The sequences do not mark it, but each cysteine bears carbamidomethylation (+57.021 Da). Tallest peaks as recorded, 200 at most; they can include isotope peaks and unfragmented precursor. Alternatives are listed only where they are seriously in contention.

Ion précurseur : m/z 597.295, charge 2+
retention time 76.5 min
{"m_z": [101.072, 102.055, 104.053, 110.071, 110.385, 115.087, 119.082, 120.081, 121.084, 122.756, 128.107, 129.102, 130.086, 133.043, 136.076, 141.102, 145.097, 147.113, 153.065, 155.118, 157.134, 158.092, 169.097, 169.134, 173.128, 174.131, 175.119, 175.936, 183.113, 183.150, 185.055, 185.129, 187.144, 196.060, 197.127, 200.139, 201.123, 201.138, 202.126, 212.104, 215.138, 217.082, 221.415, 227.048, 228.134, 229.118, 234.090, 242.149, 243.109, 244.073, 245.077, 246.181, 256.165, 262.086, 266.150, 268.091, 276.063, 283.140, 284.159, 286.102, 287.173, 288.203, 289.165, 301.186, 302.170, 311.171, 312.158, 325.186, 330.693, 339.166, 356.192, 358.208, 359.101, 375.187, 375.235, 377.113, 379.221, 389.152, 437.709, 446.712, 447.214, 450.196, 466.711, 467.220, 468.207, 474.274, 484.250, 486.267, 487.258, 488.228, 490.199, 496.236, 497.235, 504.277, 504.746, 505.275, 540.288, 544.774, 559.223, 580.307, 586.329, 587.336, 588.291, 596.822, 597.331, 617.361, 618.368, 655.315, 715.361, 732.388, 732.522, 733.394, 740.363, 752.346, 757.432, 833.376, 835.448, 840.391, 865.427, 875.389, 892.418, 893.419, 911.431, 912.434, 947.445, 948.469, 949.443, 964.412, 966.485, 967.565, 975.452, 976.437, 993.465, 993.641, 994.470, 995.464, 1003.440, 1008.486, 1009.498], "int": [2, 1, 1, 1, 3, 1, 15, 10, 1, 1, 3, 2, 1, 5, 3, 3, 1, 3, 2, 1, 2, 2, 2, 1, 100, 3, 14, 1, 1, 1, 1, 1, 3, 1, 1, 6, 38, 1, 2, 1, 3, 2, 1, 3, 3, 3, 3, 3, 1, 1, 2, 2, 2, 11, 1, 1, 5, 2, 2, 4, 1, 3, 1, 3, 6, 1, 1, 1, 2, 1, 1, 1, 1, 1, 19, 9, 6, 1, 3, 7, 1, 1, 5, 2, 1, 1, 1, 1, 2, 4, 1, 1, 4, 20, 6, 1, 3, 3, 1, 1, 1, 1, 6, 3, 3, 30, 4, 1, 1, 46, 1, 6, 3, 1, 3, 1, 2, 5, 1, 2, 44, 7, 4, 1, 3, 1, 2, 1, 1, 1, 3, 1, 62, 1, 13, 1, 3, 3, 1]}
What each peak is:
m/z 175.119: y1
m/z 288.203: y2
m/z 375.235: y3
m/z 504.277: y4
m/z 617.361: y5
m/z 732.388: y6
m/z 892.418: y7
m/z 446.712: y7 2+
m/z 993.465: y8
m/z 497.235: y8 2+
m/z 201.123: b2
m/z 302.170: b3
m/z 158.092: y1-NH3
m/z 358.208: y3-NH3
m/z 486.267: y4-H2O
m/z 715.361: y6-NH3
m/z 875.389: y7-NH3
m/z 437.709: y7-H2O 2+
m/z 975.452: y8-H2O
m/z 976.437: y8-NH3
m/z 488.228: y8-H2O 2+
m/z 544.774: y9-H2O 2+
m/z 183.113: b2-H2O
m/z 284.159: b3-H2O
m/z 559.223: b5-H2O
m/z 173.128: a2
m/z 588.291: precursor-H2O 2+
m/z 187.144: int. LT-CO
m/z 197.127: int. LT-H2O
m/z 215.138: int. LT
m/z 217.082: int. ES
m/z 229.118: int. DL
m/z 234.090: int. TC-CO
m/z 244.073: int. TC-H2O
m/z 262.086: int. TC
m/z 276.063: int. CD
m/z 359.101: int. TCD-H2O
m/z 377.113: int. TCD
m/z 490.199: int. LTCD
m/z 102.055: imm E
m/z 133.043: imm C(cam)
m/z 174.131: a2 isotope
m/z 202.126: b2 isotope
m/z 447.214: y7 2+ isotope
m/z 618.368: y5 isotope
m/z 733.394: y6 isotope
m/z 893.419: y7 isotope
m/z 994.470: y8 isotope
Suggested sequence: SLTCDLESLR - secure, 99%
Modified residues: only the fixed ones | Molecular formula: C48H84N14O19S | Monoisotopic mass: 1192.5758 Da | Intensity explained: 74% | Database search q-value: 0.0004 | Protein match: Glial fibrillary acidic protein (GFAP, P14136) | Residues: 291-300 | Species: Homo sapiens | Observed mass: 1192.575 Da

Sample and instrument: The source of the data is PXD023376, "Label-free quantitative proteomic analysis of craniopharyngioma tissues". Source species: Homo sapiens. Conditions of this sample: material: tumor tissue; clinical group: adamantinomatous craniopharyngioma. Protein cleavage by trypsin. Precursors were fragmented using HCD; instrument: Q Exactive Plus.